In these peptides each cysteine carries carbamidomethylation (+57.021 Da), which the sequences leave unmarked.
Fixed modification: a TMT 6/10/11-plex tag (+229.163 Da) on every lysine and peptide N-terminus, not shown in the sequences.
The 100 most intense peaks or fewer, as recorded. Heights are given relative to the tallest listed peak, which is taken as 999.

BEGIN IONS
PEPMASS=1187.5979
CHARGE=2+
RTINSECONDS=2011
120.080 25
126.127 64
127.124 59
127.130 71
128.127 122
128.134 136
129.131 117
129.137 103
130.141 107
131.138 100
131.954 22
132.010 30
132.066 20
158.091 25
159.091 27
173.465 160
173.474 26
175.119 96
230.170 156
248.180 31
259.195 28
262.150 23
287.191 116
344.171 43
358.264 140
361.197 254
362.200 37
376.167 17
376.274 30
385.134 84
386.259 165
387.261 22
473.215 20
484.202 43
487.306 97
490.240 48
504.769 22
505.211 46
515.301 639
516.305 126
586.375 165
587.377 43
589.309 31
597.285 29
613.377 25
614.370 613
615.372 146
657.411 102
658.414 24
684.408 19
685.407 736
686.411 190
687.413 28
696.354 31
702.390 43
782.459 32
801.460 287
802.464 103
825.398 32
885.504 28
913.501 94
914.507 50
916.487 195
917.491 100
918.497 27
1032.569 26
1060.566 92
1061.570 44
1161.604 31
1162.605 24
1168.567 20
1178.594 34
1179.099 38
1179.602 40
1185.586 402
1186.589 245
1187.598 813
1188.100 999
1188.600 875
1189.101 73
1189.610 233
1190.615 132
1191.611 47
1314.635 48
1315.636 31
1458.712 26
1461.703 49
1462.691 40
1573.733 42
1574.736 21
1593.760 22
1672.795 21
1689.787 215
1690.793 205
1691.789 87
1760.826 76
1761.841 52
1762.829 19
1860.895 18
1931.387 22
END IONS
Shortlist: {"GVEVAPMFEPGDDVIVEWR": "firm"}
Elemental formula: C105[13C]4H165N24[15N]O32S; Calculated mass: 2373.1878 Da; Error: -2.7 ppm; Bonds covered: 16 of 18; Protein: Uracil catabolism protein (CTHT_0027580, G0S764); Neutral mass: 2373.181 Da; Order taken from the database: P10-D12
Annotated peaks: y1+ 175.119; y2+ 361.197; y3+ 490.240; y4+ 589.309; y5+ 702.390; y6+ 801.460; y7+ 916.487; y10+ 1185.586; y11+ 1314.635; y12+ 1461.703; y14+ 1689.787; y15+ 1760.826; b1+ 287.191; b2+ 386.259; b3+ 515.301; b4+ 614.370; b5+ 685.407; b6+ 782.459; b7+ 913.501; b8+ 1060.566; b12+ 1458.712; b13+ 1573.733; b14+ 1672.795; y1-NH3+ 158.091; y2-NH3+ 344.171; y3-NH3+ 473.215; y10-NH3+ 1168.567; a1+ 259.195; a2+ 358.264; a3+ 487.306; a4+ 586.375; a5+ 657.411; a7+ 885.504; a8+ 1032.569; precursor-H2O++ 1178.594; precursor++ 1187.598; internal PMF 376.167; internal PGDD 385.134; internal PGDDV 484.202; internal PMFE 505.211; internal PGDDVI 597.285; immonium F 120.080; immonium W 159.091; whole tag 230.170; reporter 126.127; reporter 127.124; reporter 127.130; reporter 128.127; reporter 128.134; reporter 129.131; reporter 129.137; reporter 130.141; reporter 131.138; y2+ isotope 362.200; b2+ isotope 387.261; b3+ isotope 516.305; a4+ isotope 587.377; b4+ isotope 615.372; a5+ isotope 658.414; b5+ isotope 686.411; b5+ 2nd isotope 687.413; y6+ isotope 802.464; b7+ isotope 914.507; y7+ isotope 917.491; y7+ 2nd isotope 918.497; b8+ isotope 1061.570; precursor-H2O++ isotope 1179.099; precursor-H2O++ 2nd isotope 1179.602; y10+ isotope 1186.589; precursor++ isotope 1188.100; precursor++ 2nd isotope 1188.600; precursor++ 3rd isotope 1189.101; y11+ isotope 1315.636; b13+ isotope 1574.736; y14+ isotope 1690.793; y14+ 2nd isotope 1691.789; y15+ isotope 1761.841

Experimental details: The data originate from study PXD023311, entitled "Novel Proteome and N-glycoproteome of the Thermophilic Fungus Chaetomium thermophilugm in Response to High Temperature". Sample species: Thermochaetoides thermophila. Sample conditions: strain: CGMCC 3.17990; material: mycelium; medium: CCM medium; time: 3 days growth; temperature: 30, 50 and 55 °C mixed in one TMT set; fraction: 9. Digestion enzyme: trypsin. The mass spectrometer used was Q Exactive Plus, with HCD as the fragmentation method.